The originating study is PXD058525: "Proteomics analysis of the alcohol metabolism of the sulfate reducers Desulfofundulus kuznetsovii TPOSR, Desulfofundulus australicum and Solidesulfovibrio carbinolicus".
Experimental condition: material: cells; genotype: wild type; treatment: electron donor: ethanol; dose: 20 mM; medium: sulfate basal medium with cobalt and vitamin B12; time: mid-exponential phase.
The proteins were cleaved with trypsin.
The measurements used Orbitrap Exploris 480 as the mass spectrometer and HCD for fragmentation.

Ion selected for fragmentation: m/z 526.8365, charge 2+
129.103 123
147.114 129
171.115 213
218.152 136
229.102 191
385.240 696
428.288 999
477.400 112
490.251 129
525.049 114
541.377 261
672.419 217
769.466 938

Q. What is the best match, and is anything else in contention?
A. LGLPMIPLAK
Est. probability: 99%
Alternative assignments: nothing close

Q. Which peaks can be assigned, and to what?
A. 129.103: y1-H2O, 147.114: y1, 171.115: b2, 218.152: y2, 229.102: internal PM, 385.240: y7++, 428.288: y4, 541.377: y5, 672.419: y6, 769.466: y7